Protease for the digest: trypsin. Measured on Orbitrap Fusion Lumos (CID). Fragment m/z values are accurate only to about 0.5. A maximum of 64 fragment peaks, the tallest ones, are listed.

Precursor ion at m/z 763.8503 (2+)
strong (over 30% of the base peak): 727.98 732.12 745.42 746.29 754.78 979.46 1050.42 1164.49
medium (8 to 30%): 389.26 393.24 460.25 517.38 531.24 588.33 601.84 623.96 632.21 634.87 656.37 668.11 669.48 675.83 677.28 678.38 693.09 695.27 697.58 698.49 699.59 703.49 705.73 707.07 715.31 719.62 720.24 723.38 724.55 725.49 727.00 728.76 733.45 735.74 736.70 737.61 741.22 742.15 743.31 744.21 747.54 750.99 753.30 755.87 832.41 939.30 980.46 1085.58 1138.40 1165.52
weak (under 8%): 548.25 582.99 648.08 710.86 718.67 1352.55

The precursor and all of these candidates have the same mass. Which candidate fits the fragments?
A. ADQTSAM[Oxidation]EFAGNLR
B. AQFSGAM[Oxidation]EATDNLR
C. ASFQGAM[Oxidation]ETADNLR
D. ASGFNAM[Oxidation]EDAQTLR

Choice D (ASGFNAM[Oxidation]EDAQTLR).

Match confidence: near certain
What each peak is: precursor-H2O++ (754.78) | y8 (979.46) | y10 (1164.49) | y9 (1050.42) | y7 (832.41) | y6 (703.49) | y5 (588.33) | y3 (389.26) | b9 (939.30) | y10 isotope (1165.52) | b5-NH3 (460.25) | y4 (517.38) | y11++ (656.37) | y8 isotope (980.46) | b7 (695.27) | b7-H2O (677.28) | b11 (1138.40) | b6-NH3 (531.24) | b6 (548.25) | y10++ (582.99) | b13 (1352.55)